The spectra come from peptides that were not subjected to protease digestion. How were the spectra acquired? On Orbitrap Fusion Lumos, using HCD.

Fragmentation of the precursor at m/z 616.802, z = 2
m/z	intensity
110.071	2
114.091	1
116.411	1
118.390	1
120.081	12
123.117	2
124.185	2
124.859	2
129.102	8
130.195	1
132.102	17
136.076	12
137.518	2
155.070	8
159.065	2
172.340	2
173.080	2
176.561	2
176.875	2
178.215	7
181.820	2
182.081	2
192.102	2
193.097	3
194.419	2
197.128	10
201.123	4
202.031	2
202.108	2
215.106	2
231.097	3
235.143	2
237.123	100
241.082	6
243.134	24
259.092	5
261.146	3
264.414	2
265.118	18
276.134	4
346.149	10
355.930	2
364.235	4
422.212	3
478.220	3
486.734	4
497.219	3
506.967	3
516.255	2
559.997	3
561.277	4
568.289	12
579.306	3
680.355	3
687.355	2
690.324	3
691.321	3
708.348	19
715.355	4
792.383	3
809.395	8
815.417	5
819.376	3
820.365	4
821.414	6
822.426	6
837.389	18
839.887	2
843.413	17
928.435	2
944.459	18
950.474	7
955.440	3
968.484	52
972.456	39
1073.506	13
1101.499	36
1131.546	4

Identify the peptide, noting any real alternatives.
- TYFRFQEEI | confident

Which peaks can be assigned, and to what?
114.09 = y1-H2O, 120.08 = immonium F, 132.10 = y1, 136.08 = immonium Y, 231.10 = internal EE-CO, 237.12 = a2, 241.08 = internal EE-H2O, 243.13 = y2-H2O, 259.09 = internal EE, 261.15 = y2, 265.12 = b2, 276.13 = b4-NH3^2, 422.21 = b6^2, 478.22 = b7-NH3^2, 486.73 = b7^2, 561.28 = internal RFQE, 568.29 = b4, 579.31 = internal FRFQ, 715.36 = b5, 815.42 = a6, 821.41 = y6, 843.41 = b6, 944.46 = a7, 950.47 = y7-H2O, 968.48 = y7, 972.46 = b7, 1073.51 = a8, 1101.50 = b8, 1131.55 = y8

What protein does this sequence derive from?
Tumor necrosis factor ligand superfamily member 10 (TNFSF10, P50591), residues 188 to 196.

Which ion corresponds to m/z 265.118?
That peak, m/z 265.118, is b2: the first 2 residues (TY), charge 1+.

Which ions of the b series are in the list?
b2, b4, b5, b6, b7 and b8.

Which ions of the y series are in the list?
y1, y2, y6, y7 and y8.